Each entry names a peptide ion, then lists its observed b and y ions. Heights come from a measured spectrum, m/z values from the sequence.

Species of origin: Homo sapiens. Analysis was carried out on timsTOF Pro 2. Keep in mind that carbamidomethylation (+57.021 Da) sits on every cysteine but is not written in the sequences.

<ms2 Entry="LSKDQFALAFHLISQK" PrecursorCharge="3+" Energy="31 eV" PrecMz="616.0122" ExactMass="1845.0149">
<mz>275.171 329.218 362.203 452.250 472.272 475.287 561.303 572.304 588.372 629.833 686.375 725.430 759.409 790.409 850.462 872.499 943.536 974.531 1056.620 1121.599 1127.657 1274.726</mz>
<RelativeIntensity>1.000 0.443 0.797 0.354 0.886 0.266 0.291 0.709 0.152 0.279 0.912 0.392 0.646 0.380 0.684 0.418 0.127 0.127 0.329 0.266 0.279 0.570</RelativeIntensity>
<ion>"y2" "b3" "y3" "b8(2+)" "y8(2+)" "y4" "b10(2+)" "b5" "y5" "b11(2+)" "b12(2+)" "y6" "y13(2+)" "b7" "b15(2+)" "y7" "y8" "b9" "y9" "b10" "y10" "y11"</ion>
</ms2>

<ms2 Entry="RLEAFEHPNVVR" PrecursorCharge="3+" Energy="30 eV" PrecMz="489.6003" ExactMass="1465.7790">
<mz>270.192 274.187 292.679 361.209 373.256 399.235 442.225 470.272 487.299 547.773 584.352 617.341 721.410 746.383 850.453 883.442</mz>
<RelativeIntensity>0.329 0.090 0.086 0.137 0.208 0.212 0.184 0.592 0.173 0.137 1.000 0.247 0.094 0.525 0.177 0.090</RelativeIntensity>
<ion>"b2" "y2" "y5(2+)" "y6(2+)" "y3" "b3" "b7(2+)" "b4" "y4" "b9(2+)" "y5" "b5" "y6" "b6" "y7" "b7"</ion>
</ms2>

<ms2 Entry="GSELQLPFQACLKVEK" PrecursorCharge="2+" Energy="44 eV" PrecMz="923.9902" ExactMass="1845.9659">
<mz>274.103 276.155 375.224 387.187 503.319 515.246 616.403 628.330 725.383 776.433 847.471 975.529 1071.547 1219.650 1231.578 1332.734 1460.793 1571.825</mz>
<RelativeIntensity>0.354 1.000 0.444 0.232 0.465 0.485 0.111 0.313 0.101 0.202 0.434 0.101 0.959 0.909 0.101 0.616 0.424 0.212</RelativeIntensity>
<ion>"b3" "y2" "y3" "b4" "y4" "b5" "y5" "b6" "b7" "y6" "y7" "y8" "b10" "y10" "b11" "y11" "y12" "b14"</ion>
</ms2>

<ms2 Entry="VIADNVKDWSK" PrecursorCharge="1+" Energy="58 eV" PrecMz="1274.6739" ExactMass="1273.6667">
<mz>399.224 420.224 513.267 612.335 663.346 740.430 855.457 1041.536 1128.568</mz>
<RelativeIntensity>0.137 0.575 0.164 0.575 0.137 0.603 0.521 0.137 1.000</RelativeIntensity>
<ion>"b4" "y3" "b5" "b6" "y5" "b7" "b8" "b9" "b10"</ion>
</ms2>

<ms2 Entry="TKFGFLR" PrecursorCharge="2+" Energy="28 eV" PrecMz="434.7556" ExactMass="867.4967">
<mz>230.150 288.203 435.271 492.293 639.361 767.456</mz>
<RelativeIntensity>0.117 0.392 0.228 0.795 1.000 0.275</RelativeIntensity>
<ion>"b2" "y2" "y3" "y4" "y5" "y6"</ion>
</ms2>

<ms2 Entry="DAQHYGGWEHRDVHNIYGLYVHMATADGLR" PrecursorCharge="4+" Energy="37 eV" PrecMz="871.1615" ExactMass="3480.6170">
<mz>345.224 452.189 460.251 486.240 535.774 615.252 617.306 632.336 703.373 726.806 729.295 834.414 897.454 971.473 1044.417 1068.475 1070.541 1233.604 1324.613 1566.773</mz>
<RelativeIntensity>0.612 0.500 0.812 0.312 1.000 0.288 0.275 0.288 0.663 0.125 0.425 0.363 0.462 0.125 0.525 0.312 0.788 0.150 0.150 0.150</RelativeIntensity>
<ion>"y3" "b4" "y4" "y9(2+)" "y10(2+)" "b5" "y11(2+)" "y6" "y7" "b12(2+)" "b7" "y8" "y16(2+)" "y9" "b9" "b18(2+)" "y10" "y11" "b22(2+)" "y14"</ion>
</ms2>

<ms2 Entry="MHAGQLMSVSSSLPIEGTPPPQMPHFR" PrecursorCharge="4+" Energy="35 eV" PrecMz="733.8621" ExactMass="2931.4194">
<mz>385.178 505.255 521.744 556.299 955.449 1009.504 1106.556 1207.604</mz>
<RelativeIntensity>0.790 0.947 1.000 0.421 0.456 0.438 0.631 0.526</RelativeIntensity>
<ion>"b7(2+)" "y8(2+)" "b10(2+)" "y4" "b9" "y8" "y9" "y10"</ion>
</ms2>

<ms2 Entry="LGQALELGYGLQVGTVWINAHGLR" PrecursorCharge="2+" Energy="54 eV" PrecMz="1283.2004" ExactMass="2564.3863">
<mz>612.335 966.527 1223.664 1322.733 1399.758 1620.897</mz>
<RelativeIntensity>0.524 0.357 0.310 0.524 0.238 1.000</RelativeIntensity>
<ion>"b6" "y8" "y11" "y12" "b14" "y15"</ion>
</ms2>

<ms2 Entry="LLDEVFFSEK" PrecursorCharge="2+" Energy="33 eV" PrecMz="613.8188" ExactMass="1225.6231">
<mz>227.175 342.202 363.187 471.245 510.256 570.313 657.324 756.393 885.435 1000.462 1113.546</mz>
<RelativeIntensity>0.421 0.571 0.579 0.180 0.850 0.534 1.000 0.391 0.083 0.993 0.308</RelativeIntensity>
<ion>"b2" "b3" "y3" "b4" "y4" "b5" "y5" "y6" "y7" "y8" "y9"</ion>
</ms2>

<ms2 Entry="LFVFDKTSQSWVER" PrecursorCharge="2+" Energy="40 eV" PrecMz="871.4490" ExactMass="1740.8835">
<mz>261.160 304.162 360.228 507.297 589.309 622.324 676.341 750.419 804.400 851.466 891.432 992.480 1066.557 1120.575 1153.589 1235.601 1382.670 1481.738</mz>
<RelativeIntensity>1.000 0.541 0.213 0.180 0.344 0.656 0.590 0.369 0.082 0.262 0.434 0.369 0.188 0.238 0.213 0.410 0.344 0.098</RelativeIntensity>
<ion>"b2" "y2" "b3" "b4" "y4" "b5" "y5" "b6" "y6" "b7" "y7" "y8" "b9" "y9" "b10" "y10" "y11" "y12"</ion>
</ms2>

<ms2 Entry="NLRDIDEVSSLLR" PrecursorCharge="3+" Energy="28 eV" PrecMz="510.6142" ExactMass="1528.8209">
<mz>175.119 288.203 364.190 384.235 401.287 428.712 488.319 499.262 521.762 565.278 575.351 612.346 651.854 674.420 727.373 803.462 856.416 918.489 955.484</mz>
<RelativeIntensity>0.074 0.167 0.053 0.088 0.270 0.200 0.336 0.122 0.162 0.050 1.000 0.048 0.193 0.241 0.250 0.110 0.198 0.050 0.064</RelativeIntensity>
<ion>"y1" "y2" "b6(2+)" "b3" "y3" "b7(2+)" "y4" "b4" "b9(2+)" "b10(2+)" "y5" "b5" "y11(2+)" "y6" "b6" "y7" "b7" "y8" "b8"</ion>
</ms2>

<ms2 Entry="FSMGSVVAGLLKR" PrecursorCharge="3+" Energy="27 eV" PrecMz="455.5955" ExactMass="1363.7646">
<mz>293.705 416.298 428.292 586.404 657.441 756.509 942.609 999.631</mz>
<RelativeIntensity>0.966 0.203 0.831 0.356 1.000 0.610 0.407 0.864</RelativeIntensity>
<ion>"y5(2+)" "y3" "y8(2+)" "y5" "y6" "y7" "y9" "y10"</ion>
</ms2>

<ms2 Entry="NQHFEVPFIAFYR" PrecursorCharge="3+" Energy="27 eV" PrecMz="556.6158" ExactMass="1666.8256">
<mz>380.168 457.250 485.251 527.236 556.288 556.780 656.279 669.372 755.347 816.440 999.468</mz>
<RelativeIntensity>0.667 0.542 0.104 0.323 1.000 0.479 0.552 0.208 0.500 0.667 0.135</RelativeIntensity>
<ion>"b3" "y7(2+)" "y3" "b4" "y4" "b9(2+)" "b5" "y5" "b6" "y6" "b8"</ion>
</ms2>

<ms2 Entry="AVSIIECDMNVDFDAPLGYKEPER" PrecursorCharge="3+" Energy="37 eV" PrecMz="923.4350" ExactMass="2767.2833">
<mz>258.145 371.229 401.214 484.313 530.257 544.790 580.309 613.356 768.870 773.386 940.946 998.459 1019.454 1078.475 1142.996 1199.538 1256.080 1274.638 1299.596 1536.733 1635.801</mz>
<RelativeIntensity>0.870 0.480 0.649 0.143 1.000 0.935 0.559 0.338 0.610 0.338 0.675 0.597 0.325 0.610 0.624 0.312 0.351 0.273 0.480 0.130 0.260</RelativeIntensity>
<ion>"b3" "b4" "y3" "b5" "y4" "y9(2+)" "y10(2+)" "b6" "y13(2+)" "b7" "y16(2+)" "y17(2+)" "b9" "y18(2+)" "y19(2+)" "y20(2+)" "y21(2+)" "y11" "y22(2+)" "y13" "y14"</ion>
</ms2>